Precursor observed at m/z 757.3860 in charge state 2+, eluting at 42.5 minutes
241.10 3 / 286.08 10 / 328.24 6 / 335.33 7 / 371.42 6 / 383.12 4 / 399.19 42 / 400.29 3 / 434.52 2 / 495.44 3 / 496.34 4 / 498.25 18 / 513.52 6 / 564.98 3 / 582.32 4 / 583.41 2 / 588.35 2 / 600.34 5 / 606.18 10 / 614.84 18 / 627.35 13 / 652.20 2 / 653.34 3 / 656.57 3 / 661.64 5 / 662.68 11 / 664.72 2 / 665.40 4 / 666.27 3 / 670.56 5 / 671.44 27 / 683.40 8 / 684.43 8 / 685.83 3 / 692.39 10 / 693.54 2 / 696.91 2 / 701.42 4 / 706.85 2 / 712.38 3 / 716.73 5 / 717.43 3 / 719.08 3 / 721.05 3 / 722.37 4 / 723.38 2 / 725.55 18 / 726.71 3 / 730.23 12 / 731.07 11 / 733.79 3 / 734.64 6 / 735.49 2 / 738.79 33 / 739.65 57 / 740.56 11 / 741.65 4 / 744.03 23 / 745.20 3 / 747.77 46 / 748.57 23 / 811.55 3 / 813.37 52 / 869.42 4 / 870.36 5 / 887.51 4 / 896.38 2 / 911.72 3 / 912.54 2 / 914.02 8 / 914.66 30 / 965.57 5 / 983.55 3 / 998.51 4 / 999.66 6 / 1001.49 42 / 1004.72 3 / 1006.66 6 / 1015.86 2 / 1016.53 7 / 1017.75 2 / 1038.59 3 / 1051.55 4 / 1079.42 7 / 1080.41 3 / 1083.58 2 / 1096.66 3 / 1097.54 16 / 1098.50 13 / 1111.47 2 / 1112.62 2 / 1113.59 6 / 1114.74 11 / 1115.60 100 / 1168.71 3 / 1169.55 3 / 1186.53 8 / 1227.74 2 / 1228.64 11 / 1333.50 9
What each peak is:
| m/z | ion |
|---|---|
| 328.24 | y2 +M[+15.9949]R[+6.0201] |
| 399.19 | y3 +A |
| 498.25 | y4 +V |
| 627.35 | y5 +E |
| 813.37 | y7 +GE |
| 914.66 | y8 +T |
| 1001.49 | y9 +S |
| 1228.64 | y11 +IN |
| 614.84 | y11++ |
| 671.44 | y12++ +L |
| 286.08 | b3 +TAL |
| 600.34 | b6 +INS |
| 701.42 | b7 +T |
| 887.51 | b9 +GE |
| 1016.53 | b10 +E |
| 1186.53 | b12 +VA |
| 896.38 | y8-H2O |
| 983.55 | y9-H2O |
| 496.34 | b5-NH3 |
| 582.32 | b6-H2O |
| 683.40 | b7-H2O |
| 684.43 | b7-NH3 |
| 869.42 | b9-H2O |
| 870.36 | b9-NH3 |
| 998.51 | b10-H2O |
| 1097.54 | b11-H2O or y10-H2O |
| 1115.60 | y10 or b11 |
| 400.29 | y3 isotope |
Suggested sequence: TALINSTGEEVAM[+15.9949]R[+6.0201]
P(correct): 99%
Molecular formula: C55[13C]6H106N18O24S; Precursor error: +1.7 ppm; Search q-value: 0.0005; Source protein: Prelamin-A/C (Lmna, P48678); Order taken from the database: T1-A2, I4-N5, G8-E9, M13-R14

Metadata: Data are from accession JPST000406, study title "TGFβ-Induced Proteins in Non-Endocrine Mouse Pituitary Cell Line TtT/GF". The sample was obtained from Mus musculus. The sample: strain: TtT/GF; material: cultured cells; silac mix: vehicle (light) and TGFβ (heavy); fraction: fraction 4. The proteins underwent trypsin digestion. Tandem mass spectra were obtained on LTQ Orbitrap. Fragment m/z values are accurate only to about 0.5.